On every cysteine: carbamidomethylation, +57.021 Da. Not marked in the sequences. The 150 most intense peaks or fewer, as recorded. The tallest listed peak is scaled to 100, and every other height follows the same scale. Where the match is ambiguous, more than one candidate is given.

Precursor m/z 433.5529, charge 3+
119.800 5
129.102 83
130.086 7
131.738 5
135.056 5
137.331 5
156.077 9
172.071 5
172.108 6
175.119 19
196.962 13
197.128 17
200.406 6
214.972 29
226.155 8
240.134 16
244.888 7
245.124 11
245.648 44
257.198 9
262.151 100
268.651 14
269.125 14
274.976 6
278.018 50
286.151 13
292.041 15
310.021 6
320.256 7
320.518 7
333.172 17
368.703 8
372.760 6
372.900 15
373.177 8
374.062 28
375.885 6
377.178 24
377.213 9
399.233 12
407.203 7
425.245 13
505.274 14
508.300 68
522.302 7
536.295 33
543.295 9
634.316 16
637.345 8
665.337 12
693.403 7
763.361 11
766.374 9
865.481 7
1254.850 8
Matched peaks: 175.119 (y1); 245.124 (y2-NH3); 262.151 (y2); 268.651 (b4++); 269.125 (b2-NH3); 286.151 (b2); 333.172 (b5++); 373.177 (y6-H2O++); 377.178 (y3); 399.233 (b3); 505.274 (y4); 508.300 (a4); 536.295 (b4); 634.316 (y5); 637.345 (a5); 665.337 (b5); 763.361 (y6)
Assignment: ERLHEEKDSR
Match confidence: 99%
Next best: none
Mods: none | Calculated monoisotopic mass: 1297.6375 Da | Mass error: -0.5 ppm | Intensity explained: 44% | From protein: Phosphoethanolamine N-methyltransferase 2 (pmt-2, Q22993) | Protein positions: 265-274 | Residues whose order the peaks leave open: E1-R2

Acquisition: Source organism: Caenorhabditis elegans. The sample: strain: syp-4::ha(ie29); gfp::cosa-1(meIs8); genotype: HA-tagged SYP-4, GFP-tagged COSA-1; material: meiotic nuclei from germline; time: young adult (48 hours after L1); medium: peptone-enriched nematode growth medium with E. coli OP50; treatment: bait: anti-HA antibody (SYP-4::HA); extract: anti-HA immunoprecipitation, in-gel digestion. The protease used was chymotrypsin.